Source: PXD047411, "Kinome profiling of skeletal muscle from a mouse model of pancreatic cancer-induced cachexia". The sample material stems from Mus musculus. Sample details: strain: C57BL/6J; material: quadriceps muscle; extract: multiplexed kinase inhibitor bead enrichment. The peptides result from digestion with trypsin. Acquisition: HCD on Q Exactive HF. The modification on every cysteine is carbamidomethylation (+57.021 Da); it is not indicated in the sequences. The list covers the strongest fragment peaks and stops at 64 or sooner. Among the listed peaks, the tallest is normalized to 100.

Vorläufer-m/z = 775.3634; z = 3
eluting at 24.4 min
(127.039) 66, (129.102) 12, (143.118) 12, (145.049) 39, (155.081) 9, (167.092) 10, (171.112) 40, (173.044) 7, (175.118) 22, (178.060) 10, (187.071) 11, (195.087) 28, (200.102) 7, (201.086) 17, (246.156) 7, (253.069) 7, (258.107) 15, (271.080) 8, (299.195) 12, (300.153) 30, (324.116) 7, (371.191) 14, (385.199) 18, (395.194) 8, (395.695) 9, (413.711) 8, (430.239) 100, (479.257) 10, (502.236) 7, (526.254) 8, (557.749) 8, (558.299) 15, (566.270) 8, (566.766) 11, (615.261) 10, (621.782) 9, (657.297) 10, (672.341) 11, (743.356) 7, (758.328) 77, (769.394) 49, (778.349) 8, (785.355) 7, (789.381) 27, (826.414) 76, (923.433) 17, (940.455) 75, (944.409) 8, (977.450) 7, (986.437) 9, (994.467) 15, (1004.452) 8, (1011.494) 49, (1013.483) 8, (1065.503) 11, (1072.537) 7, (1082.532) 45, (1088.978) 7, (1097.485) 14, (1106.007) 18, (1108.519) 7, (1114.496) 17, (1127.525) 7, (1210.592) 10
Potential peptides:
  IGEAEDKENQQAANGPNQPSAR [99%]
Formula: C93H150N32O38
Explained intensity: 65%
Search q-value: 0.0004
Marked peaks:
a2 143.12
internal GP 155.08
b2 171.11
y1 175.12
internal GE 187.07
internal QA 200.10
internal EA 201.09
y2 246.16
internal GEA 258.11
b3 300.15
b4 371.19
y7(2+) 385.20
y8(2+) 413.71
y4 430.24
b10(2+) 557.75
y5 558.30
b6 615.26
b11(2+) 621.78
b12(2+) 657.30
y6 672.34
b7 743.36
y7 769.39
b15(2+) 778.35
y8 826.41
y9-NH3 923.43
y9 940.46
y18(2+) 977.45
b9 986.44
y10-NH3 994.47
y19-NH3(2+) 1004.45
y10 1011.49
y11-NH3 1065.50
y11 1082.53
y21(2+) 1106.01
b10 1114.50
y12 1210.59